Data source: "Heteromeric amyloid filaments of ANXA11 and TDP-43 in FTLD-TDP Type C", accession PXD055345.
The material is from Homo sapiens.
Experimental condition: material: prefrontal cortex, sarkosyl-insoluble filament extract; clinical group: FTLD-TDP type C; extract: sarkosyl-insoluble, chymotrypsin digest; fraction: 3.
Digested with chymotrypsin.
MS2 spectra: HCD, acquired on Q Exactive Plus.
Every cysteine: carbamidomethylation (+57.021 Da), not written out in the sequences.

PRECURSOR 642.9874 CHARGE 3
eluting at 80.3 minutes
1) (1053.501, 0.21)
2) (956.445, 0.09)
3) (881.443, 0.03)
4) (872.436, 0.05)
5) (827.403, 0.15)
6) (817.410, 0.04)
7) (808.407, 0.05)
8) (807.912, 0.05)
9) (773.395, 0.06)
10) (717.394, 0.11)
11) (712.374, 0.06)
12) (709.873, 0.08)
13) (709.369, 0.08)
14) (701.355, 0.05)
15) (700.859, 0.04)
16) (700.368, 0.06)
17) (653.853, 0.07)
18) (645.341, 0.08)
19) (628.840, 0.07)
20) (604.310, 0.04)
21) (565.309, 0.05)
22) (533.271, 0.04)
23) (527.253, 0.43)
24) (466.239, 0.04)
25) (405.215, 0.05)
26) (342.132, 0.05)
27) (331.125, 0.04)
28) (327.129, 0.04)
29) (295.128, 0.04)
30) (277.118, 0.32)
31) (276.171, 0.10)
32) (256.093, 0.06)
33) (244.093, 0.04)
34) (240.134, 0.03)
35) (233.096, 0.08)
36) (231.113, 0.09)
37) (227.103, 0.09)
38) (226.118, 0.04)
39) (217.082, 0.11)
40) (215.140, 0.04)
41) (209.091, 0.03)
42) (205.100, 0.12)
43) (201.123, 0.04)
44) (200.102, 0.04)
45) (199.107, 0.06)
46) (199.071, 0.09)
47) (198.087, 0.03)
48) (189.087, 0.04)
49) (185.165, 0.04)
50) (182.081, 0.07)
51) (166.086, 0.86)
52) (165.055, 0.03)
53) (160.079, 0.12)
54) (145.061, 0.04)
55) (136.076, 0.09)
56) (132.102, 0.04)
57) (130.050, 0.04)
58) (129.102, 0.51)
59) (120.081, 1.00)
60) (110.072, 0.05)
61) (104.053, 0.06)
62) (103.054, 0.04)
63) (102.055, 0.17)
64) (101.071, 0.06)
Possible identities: {"FKEQALKELSDQAGSEF": "98%"}
Elemental formula: C85H131N21O30 | Theoretical neutral mass: 1925.9371 Da | Precursor error: +1.7 ppm | Backbone bonds with an ion: 10 of 16 | Source protein: Heat shock 70 kDa protein 12A (HSPA12A, O43301) | Observed mass: 1925.940 Da | Residues whose order the peaks leave open: F1-K2, K7-D11, A13-G14
Peaks accounted for: 166.086: y1; 295.128: y2; 276.171: b2; 405.215: b3; 533.271: b4; 604.310: b5; 717.394: b6; 645.341: b11++; 709.369: b12++; 773.395: b14++; 881.443: b16++; 277.118: y2-H2O; 700.368: b6-NH3; 700.859: b12-NH3++; 807.912: b15-H2O++; 808.407: b15-NH3++; 872.436: b16-H2O++; 145.061: internal GS; 189.087: internal SE-CO; 199.071: internal SE-H2O; 200.102: internal QA; 201.123: internal LS; 217.082: internal SE; 244.093: internal DQ; 331.125: internal SDQ; 101.071: imm Q; 102.055: imm E; 120.081: imm F; 701.355: b12-NH3++ iso1; 709.873: b12++ iso1
Likely co-fragmented peptide: MTPEDFVQRY/2 at m/z 643.30, with 182.081: y1; 233.096: b2; 466.239: y3; 565.309: y4; 712.374: y5; 827.403: y6; 956.445: y7; 1053.501: y8